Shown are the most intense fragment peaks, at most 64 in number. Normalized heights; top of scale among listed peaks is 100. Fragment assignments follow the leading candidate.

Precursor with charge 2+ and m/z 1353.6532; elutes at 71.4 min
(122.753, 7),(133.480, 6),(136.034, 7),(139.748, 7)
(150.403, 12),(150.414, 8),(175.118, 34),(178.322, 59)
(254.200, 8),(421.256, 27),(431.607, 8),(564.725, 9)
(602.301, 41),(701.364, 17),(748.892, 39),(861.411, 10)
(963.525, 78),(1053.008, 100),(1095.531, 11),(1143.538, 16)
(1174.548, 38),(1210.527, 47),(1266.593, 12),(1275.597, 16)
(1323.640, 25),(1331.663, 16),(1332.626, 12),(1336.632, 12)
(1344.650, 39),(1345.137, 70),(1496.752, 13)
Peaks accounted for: y1 +R 175.118; y3 +FV 421.256; y9 963.525; y13^2 748.892; y18^2 1053.008; y21^2 +AGD 1174.548; b4 602.301; b5 +V 701.364; b6 +C(+57.02) 861.411; b9 +YAD 1210.527; b19^2 1143.538; b21^2 +FV 1266.593; p-H2O^2 1344.650; p-NH3^2 1345.137
Top hit: (+229.16)-EAGDVC(+57.02)YADVYRDGTGVVEFVR (very likely)
Modified residues: a TMT 6/10/11-plex tag on the N-terminus and carbamidomethylation on C6; Calculated mass: 2705.2958 Da; Precursor error: -1.5 ppm; Explained intensity: 70%; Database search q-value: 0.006; Source protein: Serine/arginine-rich splicing factor 1 (SRSF1, Q07955); Location: 143-164; Observed mass: 2705.292 Da

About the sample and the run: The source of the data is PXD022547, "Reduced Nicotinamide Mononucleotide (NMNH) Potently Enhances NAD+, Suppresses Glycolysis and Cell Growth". Sample: Homo sapiens. Conditions of this sample: material: cultured cells. The protein sample was treated with trypsin for digestion. Measured on Orbitrap Fusion Lumos (HCD).